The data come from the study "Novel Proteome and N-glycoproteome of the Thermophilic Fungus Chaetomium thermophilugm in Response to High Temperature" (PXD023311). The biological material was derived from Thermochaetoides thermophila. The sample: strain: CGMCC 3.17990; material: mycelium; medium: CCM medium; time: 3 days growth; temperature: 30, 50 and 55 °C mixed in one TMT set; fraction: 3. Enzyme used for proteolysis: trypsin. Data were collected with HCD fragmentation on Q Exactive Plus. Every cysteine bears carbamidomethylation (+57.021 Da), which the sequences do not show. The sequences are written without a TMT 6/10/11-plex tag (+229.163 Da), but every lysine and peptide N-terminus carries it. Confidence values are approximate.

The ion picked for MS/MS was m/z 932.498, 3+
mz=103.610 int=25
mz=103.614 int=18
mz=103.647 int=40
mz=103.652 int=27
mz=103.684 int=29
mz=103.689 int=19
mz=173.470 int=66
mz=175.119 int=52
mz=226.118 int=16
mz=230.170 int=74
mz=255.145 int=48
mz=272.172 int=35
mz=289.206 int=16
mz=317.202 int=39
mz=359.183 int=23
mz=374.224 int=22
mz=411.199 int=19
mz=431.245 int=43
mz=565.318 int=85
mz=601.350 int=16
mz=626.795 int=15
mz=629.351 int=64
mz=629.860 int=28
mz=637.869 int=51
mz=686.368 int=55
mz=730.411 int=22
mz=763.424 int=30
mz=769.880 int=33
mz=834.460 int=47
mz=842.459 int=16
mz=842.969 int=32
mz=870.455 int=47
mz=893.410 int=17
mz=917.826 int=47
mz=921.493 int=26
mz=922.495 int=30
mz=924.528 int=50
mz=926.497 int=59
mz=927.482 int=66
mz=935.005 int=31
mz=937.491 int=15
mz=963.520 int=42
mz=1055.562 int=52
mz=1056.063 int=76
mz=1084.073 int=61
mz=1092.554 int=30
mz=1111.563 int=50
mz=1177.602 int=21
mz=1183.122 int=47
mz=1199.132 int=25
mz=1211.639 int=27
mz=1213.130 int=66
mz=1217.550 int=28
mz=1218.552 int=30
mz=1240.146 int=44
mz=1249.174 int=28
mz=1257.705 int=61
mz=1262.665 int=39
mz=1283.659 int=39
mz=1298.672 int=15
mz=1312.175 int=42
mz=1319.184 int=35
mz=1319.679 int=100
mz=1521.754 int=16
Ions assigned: y1 +R (175.119) | y2 +P (272.172) | y9 (924.528) | y12++ +PPR (637.869) | y14++ +GQ (730.411) | y16++ +PQ (842.969) | y18++ +PS (935.005) | y19++ +G (963.520) | y21++ +PS (1055.562) | y22++ +G (1084.073) | y24++ +PT (1183.122) | y25++ +G (1211.639) | y26++ +G (1240.146) | b1 +S (317.202) | b2 +G (374.224) | b3 +G (431.245) | b5 +PT (629.351) | b6 +G (686.368) | b8 +PS (870.455) | b9 +G (927.482) | b11 +PS (1111.563) | b15 (1521.754) | b23++ (1177.602) | b24++ +A (1213.130) | b25++ +V (1262.665) | y2-NH3 (255.145) | y12-NH3 (1257.705) | y16-NH3++ (834.460) | a1 (289.206) | a5 (601.350) | a8 (842.459) | precursor-H2O+++ (926.497) | PQ internal (226.118) | PQGQ internal (411.199) | whole tag (230.170) | y21++ isotope (1056.063)
Best hit: SGGPTGPSGPSPQGQPPRPTQVGAVPR
Estimated confidence: high
Theoretical neutral mass: 2794.4677 Da
Protein match: Putative cell fusion protein (CTHT_0014600, G0S1S1)
Protein positions: 521-547